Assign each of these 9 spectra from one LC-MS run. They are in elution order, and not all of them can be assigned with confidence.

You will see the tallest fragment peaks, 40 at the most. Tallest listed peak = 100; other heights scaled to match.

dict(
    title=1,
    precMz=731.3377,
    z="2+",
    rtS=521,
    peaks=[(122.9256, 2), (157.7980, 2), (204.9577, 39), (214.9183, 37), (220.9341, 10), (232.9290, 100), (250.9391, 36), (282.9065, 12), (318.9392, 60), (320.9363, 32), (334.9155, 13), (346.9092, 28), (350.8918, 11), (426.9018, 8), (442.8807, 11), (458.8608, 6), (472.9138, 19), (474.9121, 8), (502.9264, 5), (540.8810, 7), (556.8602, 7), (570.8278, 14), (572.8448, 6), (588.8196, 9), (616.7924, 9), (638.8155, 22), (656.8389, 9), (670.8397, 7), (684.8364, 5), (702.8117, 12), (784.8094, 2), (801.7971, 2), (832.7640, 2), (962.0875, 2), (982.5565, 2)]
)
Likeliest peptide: no reliable match

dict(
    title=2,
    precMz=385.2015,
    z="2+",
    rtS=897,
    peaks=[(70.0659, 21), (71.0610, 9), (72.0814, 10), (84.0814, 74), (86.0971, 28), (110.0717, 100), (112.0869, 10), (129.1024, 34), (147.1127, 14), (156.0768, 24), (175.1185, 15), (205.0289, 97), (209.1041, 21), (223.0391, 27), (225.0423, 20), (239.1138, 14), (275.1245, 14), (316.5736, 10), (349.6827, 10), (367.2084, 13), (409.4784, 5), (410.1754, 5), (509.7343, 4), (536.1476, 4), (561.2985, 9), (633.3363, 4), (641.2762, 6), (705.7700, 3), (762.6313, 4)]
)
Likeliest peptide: AHNSVNK - 0.75
Fragment annotation:
| m/z | ion |
|---|---|
| 147.1127 | y1 +K |
| 561.2985 | y5 |
| 349.6827 | y6 2+ +H |
| 209.1041 | b2 +AH |
| 410.1754 | b4 +NS |
| 129.1024 | y1-H2O |
| 72.0814 | immonium V |
| 84.0814 | immonium K-NH3 |
| 110.0717 | immonium H |

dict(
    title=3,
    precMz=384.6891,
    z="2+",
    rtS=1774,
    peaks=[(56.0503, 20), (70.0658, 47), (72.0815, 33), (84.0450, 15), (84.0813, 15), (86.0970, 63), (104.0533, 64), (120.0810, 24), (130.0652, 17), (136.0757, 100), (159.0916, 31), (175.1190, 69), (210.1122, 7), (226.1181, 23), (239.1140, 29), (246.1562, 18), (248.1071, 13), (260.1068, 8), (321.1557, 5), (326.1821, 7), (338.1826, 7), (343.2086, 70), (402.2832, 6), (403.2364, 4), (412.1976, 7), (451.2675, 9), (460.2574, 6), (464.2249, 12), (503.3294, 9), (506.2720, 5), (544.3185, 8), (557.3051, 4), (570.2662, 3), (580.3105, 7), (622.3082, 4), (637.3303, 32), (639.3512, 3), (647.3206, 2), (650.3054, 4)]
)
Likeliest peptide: MGAQFSK - 0.45
Fragment annotation:
| m/z | ion |
|---|---|
| 580.3105 | y5 |
| 637.3303 | y6 +G |
| 260.1068 | b3 +MGA |
| 84.0450 | immonium Q-NH3 |
| 84.0813 | immonium K-NH3 |
| 104.0533 | immonium M |
| 120.0810 | immonium F |

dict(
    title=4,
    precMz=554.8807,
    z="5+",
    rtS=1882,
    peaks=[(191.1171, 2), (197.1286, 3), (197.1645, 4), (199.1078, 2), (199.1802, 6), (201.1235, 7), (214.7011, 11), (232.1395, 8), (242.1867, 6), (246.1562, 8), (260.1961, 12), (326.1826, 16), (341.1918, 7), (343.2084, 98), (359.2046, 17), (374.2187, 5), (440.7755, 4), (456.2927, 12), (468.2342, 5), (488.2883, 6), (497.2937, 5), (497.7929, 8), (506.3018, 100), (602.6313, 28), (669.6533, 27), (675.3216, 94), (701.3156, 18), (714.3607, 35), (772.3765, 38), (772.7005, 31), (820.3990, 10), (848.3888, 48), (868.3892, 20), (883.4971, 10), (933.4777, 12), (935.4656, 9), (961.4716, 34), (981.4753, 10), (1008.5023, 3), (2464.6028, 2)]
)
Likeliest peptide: MPTRLDGERPGPNRNNMSPHGIPAR - 0.90
Fragment annotation:
| m/z | ion |
|---|---|
| 246.1562 | y2 +AR |
| 343.2084 | y3 +P |
| 456.2927 | y4 +I |
| 374.2187 | y7 2+ +PHG |
| 714.3607 | b6 |
| 602.6313 | b16 3+ |
| 675.3216 | b18 3+ +MS |
| 326.1826 | y3-NH3 |
| 468.2342 | b4-H2O |
| 199.1078 | internal-PT |

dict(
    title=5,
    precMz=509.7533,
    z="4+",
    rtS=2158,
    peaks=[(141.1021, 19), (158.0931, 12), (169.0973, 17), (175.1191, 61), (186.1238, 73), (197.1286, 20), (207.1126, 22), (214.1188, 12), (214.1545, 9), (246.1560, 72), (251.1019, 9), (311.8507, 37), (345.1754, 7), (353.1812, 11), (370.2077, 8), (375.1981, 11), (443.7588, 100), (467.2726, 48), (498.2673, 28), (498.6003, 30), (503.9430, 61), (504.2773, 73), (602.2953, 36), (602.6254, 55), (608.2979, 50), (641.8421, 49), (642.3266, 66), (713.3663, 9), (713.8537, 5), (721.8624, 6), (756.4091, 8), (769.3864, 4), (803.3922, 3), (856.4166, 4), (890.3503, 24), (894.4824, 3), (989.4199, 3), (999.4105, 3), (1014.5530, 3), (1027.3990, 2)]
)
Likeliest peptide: not identified

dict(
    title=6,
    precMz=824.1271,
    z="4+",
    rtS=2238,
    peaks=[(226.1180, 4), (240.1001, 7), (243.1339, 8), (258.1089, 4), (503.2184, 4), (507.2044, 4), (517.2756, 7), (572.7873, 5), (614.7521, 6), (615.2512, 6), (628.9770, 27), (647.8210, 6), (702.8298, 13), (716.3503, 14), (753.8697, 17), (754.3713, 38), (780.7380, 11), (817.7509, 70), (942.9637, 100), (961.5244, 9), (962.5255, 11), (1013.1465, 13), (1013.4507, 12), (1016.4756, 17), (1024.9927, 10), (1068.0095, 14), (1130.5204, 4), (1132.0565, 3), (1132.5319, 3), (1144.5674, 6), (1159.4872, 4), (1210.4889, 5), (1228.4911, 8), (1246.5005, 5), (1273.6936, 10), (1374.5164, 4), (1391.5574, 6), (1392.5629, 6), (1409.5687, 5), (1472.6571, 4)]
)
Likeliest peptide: EQSSYHGNQQSYPQEVHSSSRIEEFSPR - 0.90
Fragment annotation:
| m/z | ion |
|---|---|
| 517.2756 | y8 2+ |
| 647.8210 | y11 2+ +SSS |
| 716.3503 | y12 2+ +H |
| 942.9637 | y16 2+ |
| 628.9770 | y16 3+ |
| 1068.0095 | y18 2+ +SY |
| 258.1089 | b2 +EQ |
| 1159.4872 | b10 |
| 1246.5005 | b11 +S |
| 1409.5687 | b12 +Y |
| 240.1001 | b2-H2O |
| 507.2044 | b9-H2O 2+ |
| 1228.4911 | b11-H2O |
| 614.7521 | b11-H2O 2+ |
| 615.2512 | b11-NH3 2+ |
| 1391.5574 | b12-H2O |
| 226.1180 | internal-PQ |
| 243.1339 | internal-IE |
| 1392.5629 | b12-H2O isotope |

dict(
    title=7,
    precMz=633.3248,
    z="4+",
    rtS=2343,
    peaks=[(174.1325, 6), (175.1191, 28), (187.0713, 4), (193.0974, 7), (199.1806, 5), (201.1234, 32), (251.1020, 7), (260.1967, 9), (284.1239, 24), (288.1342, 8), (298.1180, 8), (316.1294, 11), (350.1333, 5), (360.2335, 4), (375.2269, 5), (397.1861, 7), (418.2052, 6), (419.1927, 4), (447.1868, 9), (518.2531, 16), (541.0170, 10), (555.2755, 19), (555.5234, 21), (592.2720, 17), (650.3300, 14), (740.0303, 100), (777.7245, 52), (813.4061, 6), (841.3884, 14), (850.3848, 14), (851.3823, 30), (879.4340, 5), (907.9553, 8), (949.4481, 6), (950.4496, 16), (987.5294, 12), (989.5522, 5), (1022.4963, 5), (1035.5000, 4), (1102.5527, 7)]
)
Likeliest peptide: no peptide assigned

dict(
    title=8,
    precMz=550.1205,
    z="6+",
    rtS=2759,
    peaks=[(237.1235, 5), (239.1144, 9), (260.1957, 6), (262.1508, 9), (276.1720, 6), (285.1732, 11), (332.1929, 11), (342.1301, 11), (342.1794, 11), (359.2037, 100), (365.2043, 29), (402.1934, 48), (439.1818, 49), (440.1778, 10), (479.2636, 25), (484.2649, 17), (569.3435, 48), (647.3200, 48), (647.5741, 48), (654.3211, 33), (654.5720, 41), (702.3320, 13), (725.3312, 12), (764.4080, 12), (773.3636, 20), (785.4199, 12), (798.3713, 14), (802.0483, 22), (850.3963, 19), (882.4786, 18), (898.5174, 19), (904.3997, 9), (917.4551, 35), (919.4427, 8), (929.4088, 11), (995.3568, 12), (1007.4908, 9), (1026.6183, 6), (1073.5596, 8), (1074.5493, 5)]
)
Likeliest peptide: QRQAILGDHPSSFRHDGYGSHGPLLPLPSR - 0.60
Fragment annotation:
| m/z | ion |
|---|---|
| 262.1508 | y2 +SR |
| 359.2037 | y3 +P |
| 569.3435 | y5 +PL |
| 285.1732 | y5 2+ |
| 484.2649 | b4 |
| 882.4786 | b8 |
| 802.0483 | b22 3+ |
| 342.1794 | y3-NH3 |
| 276.1720 | y5-H2O 2+ |

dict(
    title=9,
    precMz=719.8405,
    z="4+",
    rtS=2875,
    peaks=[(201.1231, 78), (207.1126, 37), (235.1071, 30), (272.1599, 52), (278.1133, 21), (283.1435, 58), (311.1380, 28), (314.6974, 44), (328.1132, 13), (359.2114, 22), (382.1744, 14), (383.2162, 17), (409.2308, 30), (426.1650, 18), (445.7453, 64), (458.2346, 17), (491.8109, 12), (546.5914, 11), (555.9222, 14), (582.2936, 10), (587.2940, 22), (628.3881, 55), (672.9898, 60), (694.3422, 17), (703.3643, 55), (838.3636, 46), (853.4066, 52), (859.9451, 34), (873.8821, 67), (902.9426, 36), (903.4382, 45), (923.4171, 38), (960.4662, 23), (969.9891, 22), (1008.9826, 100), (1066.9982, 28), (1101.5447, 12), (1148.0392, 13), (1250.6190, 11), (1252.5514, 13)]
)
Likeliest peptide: TVAYFYDPDVGNFHYGAGHPMKPHR - 0.90
Fragment annotation:
| m/z | ion |
|---|---|
| 409.2308 | y3 +PHR |
| 383.2162 | y6 2+ +PMK |
| 1250.6190 | y11 |
| 694.3422 | y12 2+ +H |
| 853.4066 | y15 2+ +GNF |
| 902.9426 | y16 2+ +V |
| 960.4662 | y17 2+ +D |
| 1008.9826 | y18 2+ +P |
| 672.9898 | y18 3+ |
| 1148.0392 | y20 2+ +YD |
| 201.1231 | b2 +TV |
| 272.1599 | b3 +A |
| 582.2936 | b5 +YF |
| 328.1132 | internal-DPD |
| 382.1744 | internal-AYF |
| 426.1650 | internal-FYD |
| 903.4382 | y16 2+ isotope |

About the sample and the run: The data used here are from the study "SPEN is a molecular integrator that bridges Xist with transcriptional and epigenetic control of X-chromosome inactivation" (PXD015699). The sample originates from Mus musculus. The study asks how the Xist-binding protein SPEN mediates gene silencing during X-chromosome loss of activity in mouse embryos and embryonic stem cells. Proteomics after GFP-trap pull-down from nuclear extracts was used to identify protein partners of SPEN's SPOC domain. Conditions of this sample: material: nuclear extract; extract: GFP-trap immunoprecipitate. Cleaved with trypsin. The fragmentation method was HCD, and the measurements were made on Q Exactive HF-X.